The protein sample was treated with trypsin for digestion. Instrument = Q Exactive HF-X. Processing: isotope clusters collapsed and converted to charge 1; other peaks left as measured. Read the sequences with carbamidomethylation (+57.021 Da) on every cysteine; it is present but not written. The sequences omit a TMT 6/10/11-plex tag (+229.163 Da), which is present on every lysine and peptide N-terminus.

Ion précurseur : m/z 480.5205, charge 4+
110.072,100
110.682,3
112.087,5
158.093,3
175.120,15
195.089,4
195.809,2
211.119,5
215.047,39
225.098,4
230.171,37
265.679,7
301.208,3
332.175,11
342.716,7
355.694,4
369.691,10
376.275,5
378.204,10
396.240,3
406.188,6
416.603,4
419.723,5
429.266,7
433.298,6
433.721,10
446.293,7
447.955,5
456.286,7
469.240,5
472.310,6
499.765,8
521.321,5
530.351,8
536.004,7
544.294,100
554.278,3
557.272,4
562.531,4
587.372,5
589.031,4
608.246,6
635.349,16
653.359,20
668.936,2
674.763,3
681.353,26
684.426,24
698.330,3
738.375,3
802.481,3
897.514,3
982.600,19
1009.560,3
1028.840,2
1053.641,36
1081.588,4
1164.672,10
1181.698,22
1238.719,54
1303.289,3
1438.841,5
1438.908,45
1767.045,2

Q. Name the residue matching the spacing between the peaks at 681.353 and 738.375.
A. The step is 57.022; glycine (G) has residue mass 57.021 and matches it.

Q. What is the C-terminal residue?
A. K (lysine).

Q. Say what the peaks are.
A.
- 376.275: y1
- 433.298: y2
- 530.351: y3
- 265.679: y3^2
- 587.372: y4
- 684.426: y5
- 342.716: y5^2
- 456.286: y7^2
- 982.600: y8
- 1053.641: y9
- 1181.698: y10
- 1238.719: y11
- 301.208: b1
- 429.266: b3
- 544.294: b4
- 681.353: b5
- 738.375: b6
- 369.691: b6^2
- 433.721: b7^2
- 469.240: b8^2
- 1164.672: y10-NH3
- 332.175: b5-H2O^2
- 653.359: a5
- 195.089: int. HG
- 110.072: imm H
- 112.087: imm R-NH3
- 230.171: cleaved tag

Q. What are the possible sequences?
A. AAGDHGQAAARPGPGK (high, 99%)